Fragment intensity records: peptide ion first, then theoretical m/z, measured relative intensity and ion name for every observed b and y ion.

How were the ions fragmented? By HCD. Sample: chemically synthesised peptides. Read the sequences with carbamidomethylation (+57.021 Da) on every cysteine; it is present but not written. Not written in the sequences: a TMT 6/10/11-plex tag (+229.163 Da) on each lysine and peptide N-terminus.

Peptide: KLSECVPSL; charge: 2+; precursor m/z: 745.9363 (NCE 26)
Peak: 219.134, Intensity: 4.0 (y2) / Peak: 316.187, Intensity: 51.0 (y3) /
Peak: 415.255, Intensity: 2.0 (y4) / Peak: 458.797, Intensity: 5.0 (b4^2) /
Peak: 538.812, Intensity: 45.0 (b5^2) / Peak: 587.428, Intensity: 2.0 (b1) /
Peak: 588.347, Intensity: 100.0 (b6^2) / Peak: 636.873, Intensity: 6.0 (b7^2) /
Peak: 680.389, Intensity: 15.0 (b8^2) / Peak: 916.587, Intensity: 2.0 (b4) /
Peak: 1076.617, Intensity: 7.0 (b5) / Peak: 1175.686, Intensity: 22.0 (b6)

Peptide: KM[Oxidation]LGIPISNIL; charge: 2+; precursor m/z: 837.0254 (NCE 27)
Peak: 245.186, Intensity: 3.0 (y2) / Peak: 446.261, Intensity: 2.0 (y4) /
Peak: 509.330, Intensity: 23.0 (b5^2) / Peak: 557.857, Intensity: 3.0 (b6^2) /
Peak: 587.428, Intensity: 2.0 (b1) / Peak: 614.399, Intensity: 28.0 (b7^2) /
Peak: 656.398, Intensity: 30.0 (y6) / Peak: 657.915, Intensity: 13.0 (b8^2) /
Peak: 714.936, Intensity: 66.0 (b9^2) / Peak: 771.478, Intensity: 100.0 (b10^2) /
Peak: 847.548, Intensity: 1.0 (b3) / Peak: 904.569, Intensity: 1.0 (b4) /
Peak: 1017.653, Intensity: 20.0 (b5) / Peak: 1227.790, Intensity: 2.0 (b7)

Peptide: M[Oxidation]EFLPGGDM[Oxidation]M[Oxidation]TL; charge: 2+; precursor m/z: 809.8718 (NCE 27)
Peak: 233.150, Intensity: 2.0 (y2) / Peak: 380.185, Intensity: 4.0 (y3) /
Peak: 506.248, Intensity: 2.0 (b2) / Peak: 527.220, Intensity: 3.0 (y4) /
Peak: 653.317, Intensity: 14.0 (b3) / Peak: 766.401, Intensity: 100.0 (b4) /
Peak: 853.343, Intensity: 42.0 (y8) / Peak: 863.453, Intensity: 2.0 (b5) /
Peak: 920.475, Intensity: 5.0 (b6) / Peak: 966.427, Intensity: 2.0 (y9) /
Peak: 977.496, Intensity: 3.0 (b7) / Peak: 1092.523, Intensity: 7.0 (b8) /
Peak: 1239.559, Intensity: 7.0 (b9)

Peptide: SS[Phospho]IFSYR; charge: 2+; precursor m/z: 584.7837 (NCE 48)
Peak: 175.119, Intensity: 100.0 (y1) / Peak: 317.202, Intensity: 28.0 (b1) /
Peak: 338.182, Intensity: 19.0 (y2) / Peak: 425.214, Intensity: 11.0 (y3) /
Peak: 484.201, Intensity: 4.0 (b2) / Peak: 572.283, Intensity: 12.0 (y4) /
Peak: 685.367, Intensity: 7.0 (y5)

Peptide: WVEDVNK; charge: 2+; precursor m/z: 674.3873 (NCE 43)
Peak: 376.276, Intensity: 42.0 (y1) / Peak: 416.250, Intensity: 100.0 (b1) /
Peak: 490.319, Intensity: 44.0 (y2) / Peak: 515.318, Intensity: 31.0 (b2) /
Peak: 589.387, Intensity: 52.0 (y3) / Peak: 644.361, Intensity: 23.0 (b3) /
Peak: 704.414, Intensity: 22.0 (y4) / Peak: 759.387, Intensity: 92.0 (b4) /
Peak: 833.457, Intensity: 20.0 (y5) / Peak: 858.456, Intensity: 12.0 (b5) /
Peak: 932.525, Intensity: 19.0 (y6) / Peak: 972.499, Intensity: 6.0 (b6)